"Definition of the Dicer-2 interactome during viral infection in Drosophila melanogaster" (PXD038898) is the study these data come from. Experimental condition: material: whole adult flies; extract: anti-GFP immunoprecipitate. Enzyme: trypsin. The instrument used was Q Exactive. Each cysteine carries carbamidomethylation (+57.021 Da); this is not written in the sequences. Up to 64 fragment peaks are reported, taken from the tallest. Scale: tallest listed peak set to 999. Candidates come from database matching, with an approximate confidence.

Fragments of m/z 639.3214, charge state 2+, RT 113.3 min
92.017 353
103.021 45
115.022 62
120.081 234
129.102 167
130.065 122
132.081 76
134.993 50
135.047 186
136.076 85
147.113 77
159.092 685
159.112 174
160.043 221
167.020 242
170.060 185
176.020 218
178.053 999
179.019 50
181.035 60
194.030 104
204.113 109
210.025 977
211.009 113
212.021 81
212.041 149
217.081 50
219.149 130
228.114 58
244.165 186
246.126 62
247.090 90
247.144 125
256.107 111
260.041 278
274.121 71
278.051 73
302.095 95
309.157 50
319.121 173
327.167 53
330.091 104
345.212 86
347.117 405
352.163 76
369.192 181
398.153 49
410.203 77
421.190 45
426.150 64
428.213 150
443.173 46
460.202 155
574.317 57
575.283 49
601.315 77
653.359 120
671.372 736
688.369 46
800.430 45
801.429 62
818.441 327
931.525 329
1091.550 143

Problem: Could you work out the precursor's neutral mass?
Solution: Subtract 1.00728 from the m/z and multiply the result by 2: 1276.628 Da.

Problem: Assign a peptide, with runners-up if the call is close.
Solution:
* WCLFPTQTPK, secure, 99%

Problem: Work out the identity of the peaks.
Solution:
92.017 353 ?
103.021 45 ?
115.022 62 ?
120.081 234 immonium F
129.102 167 y1-H2O
130.065 122 ?
132.081 76 ?
134.993 50 ?
135.047 186 ?
136.076 85 ?
147.113 77 y1
159.092 685 immonium W
159.112 174 ?
160.043 221 ?
167.020 242 ?
170.060 185 ?
176.020 218 ?
178.053 999 ?
179.019 50 ?
181.035 60 ?
194.030 104 ?
204.113 109 ?
210.025 977 ?
211.009 113 ?
212.021 81 ?
212.041 149 ?
217.081 50 ?
219.149 130 ?
228.114 58 ?
244.165 186 y2
246.126 62 ?
247.090 90 ?
247.144 125 ?
256.107 111 ?
260.041 278 ?
274.121 71 ?
278.051 73 ?
302.095 95 ?
309.157 50 int. PTQ-H2O
319.121 173 a2
327.167 53 int. PTQ
330.091 104 ?
345.212 86 y3
347.117 405 b2
352.163 76 ?
369.192 181 ?
398.153 49 ?
410.203 77 ?
421.190 45 int. CLF
426.150 64 ?
428.213 150 int. PTQT
443.173 46 ?
460.202 155 b3
574.317 57 y5
575.283 49 ?
601.315 77 ?
653.359 120 y6-H2O
671.372 736 y6
688.369 46 ?
800.430 45 y7-H2O
801.429 62 ?
818.441 327 y7
931.525 329 y8
1091.550 143 y9

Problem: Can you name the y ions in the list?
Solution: y1, y2, y3, y5, y6, y7, y8 and y9.

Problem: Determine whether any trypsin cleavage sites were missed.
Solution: Count: 0.

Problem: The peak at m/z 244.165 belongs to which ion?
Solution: The ion y2 accounts for m/z 244.165: the last 2 residues (PK), charge 1+.